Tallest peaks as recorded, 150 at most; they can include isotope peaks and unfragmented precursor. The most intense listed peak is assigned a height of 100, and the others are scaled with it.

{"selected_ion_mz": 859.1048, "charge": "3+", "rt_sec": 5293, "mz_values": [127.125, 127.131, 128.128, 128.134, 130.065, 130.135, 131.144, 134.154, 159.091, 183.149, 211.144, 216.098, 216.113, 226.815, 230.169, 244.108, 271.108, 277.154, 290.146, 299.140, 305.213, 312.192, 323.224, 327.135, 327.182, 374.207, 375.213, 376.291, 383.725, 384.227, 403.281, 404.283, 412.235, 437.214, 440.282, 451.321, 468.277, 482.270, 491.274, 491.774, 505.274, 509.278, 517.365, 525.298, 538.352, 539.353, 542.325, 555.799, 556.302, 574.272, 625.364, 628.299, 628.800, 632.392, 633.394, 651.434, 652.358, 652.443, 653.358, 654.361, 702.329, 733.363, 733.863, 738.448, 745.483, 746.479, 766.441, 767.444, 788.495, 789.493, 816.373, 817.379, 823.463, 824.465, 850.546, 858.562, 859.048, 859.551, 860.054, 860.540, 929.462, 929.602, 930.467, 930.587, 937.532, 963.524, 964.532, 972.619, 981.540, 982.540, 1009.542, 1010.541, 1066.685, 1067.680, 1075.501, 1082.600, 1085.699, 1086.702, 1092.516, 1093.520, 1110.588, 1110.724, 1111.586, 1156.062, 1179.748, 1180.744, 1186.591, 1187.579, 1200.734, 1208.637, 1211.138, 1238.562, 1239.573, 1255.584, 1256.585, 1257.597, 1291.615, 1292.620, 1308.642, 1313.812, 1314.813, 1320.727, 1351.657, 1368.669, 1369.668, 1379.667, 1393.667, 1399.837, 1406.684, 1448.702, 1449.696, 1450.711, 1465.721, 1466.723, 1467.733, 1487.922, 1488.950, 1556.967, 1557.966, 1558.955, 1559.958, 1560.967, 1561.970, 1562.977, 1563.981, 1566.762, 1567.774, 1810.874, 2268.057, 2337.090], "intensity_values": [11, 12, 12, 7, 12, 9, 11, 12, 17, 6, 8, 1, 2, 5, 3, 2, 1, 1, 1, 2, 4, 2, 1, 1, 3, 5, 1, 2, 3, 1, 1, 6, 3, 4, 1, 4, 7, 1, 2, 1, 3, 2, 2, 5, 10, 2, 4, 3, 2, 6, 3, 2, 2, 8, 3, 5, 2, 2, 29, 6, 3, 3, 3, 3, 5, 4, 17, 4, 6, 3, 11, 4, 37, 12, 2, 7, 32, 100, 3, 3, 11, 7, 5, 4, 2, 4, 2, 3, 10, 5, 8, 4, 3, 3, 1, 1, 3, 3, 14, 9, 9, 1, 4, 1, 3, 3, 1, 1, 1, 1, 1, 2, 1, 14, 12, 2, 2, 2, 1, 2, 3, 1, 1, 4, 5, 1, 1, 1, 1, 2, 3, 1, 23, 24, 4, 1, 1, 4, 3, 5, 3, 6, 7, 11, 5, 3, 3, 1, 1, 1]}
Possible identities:
* (tmtpro)-YGQLGWTPLYYLNQHFDR (99%)
PTMs: a TMTpro tag on the N-terminus
Theoretical neutral mass: 2574.2980 Da
Share of listed intensity explained: 56%
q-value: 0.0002
Fragment matches:
mz,ion
290.146,y2
437.214,y3
574.272,y4
702.329,y5
816.373,y6
929.462,y7
1092.516,y8
1255.584,y9
628.299,y9++
1368.669,y10
1465.721,y11
733.363,y11++
1566.762,y12
468.277,b1
525.298,b2
653.358,b3
766.441,b4
823.463,b5
1009.542,b6
1110.588,b7
1320.727,b9
1075.501,y8-NH3
1238.562,y9-NH3
1448.702,y11-NH3
440.282,a1
625.364,a3
738.448,a4
981.540,a6
1082.600,a7
183.149,int. PL-CO
211.144,int. PL
216.113,int. GW-CO
244.108,int. GW
277.154,int. LY
299.140,int. YY-CO
312.192,int. TPL
327.135,int. YY
374.207,int. PLY
159.091,immonium W
305.213,cleaved tag
127.125,tag reporter
127.131,tag reporter
128.128,tag reporter
128.134,tag reporter
130.135,tag reporter
131.144,tag reporter
134.154,tag reporter
375.213,int. PLY iso1
628.800,y9++ iso1
654.361,b3 iso1
733.863,y11++ iso1
767.444,b4 iso1
817.379,y6 iso1
824.465,b5 iso1
930.467,y7 iso1
982.540,a6 iso1
1010.541,b6 iso1
1093.520,y8 iso1
1111.586,b7 iso1
1239.573,y9-NH3 iso1
1256.585,y9 iso1
1257.597,y9 iso2
1369.668,y10 iso1
1449.696,y11-NH3 iso1
1450.711,y11-NH3 iso2
1466.723,y11 iso1
1467.733,y11 iso2
1567.774,y12 iso1
Another precursor seems to contribute: (tmtpro)-VLDLIAHISK(tmtpro), charge 2, m/z 859.05; its peaks: y1 451.321, b2 517.365, y2 538.352, b3 632.392, y3 651.434, y4 788.495, b5 858.562, b6 929.602, y6 972.619, y7 1085.699, b8 1179.748, y8 1200.734, y9 1313.812

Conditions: Proteins were digested with trypsin. The instrument was Orbitrap Fusion Lumos.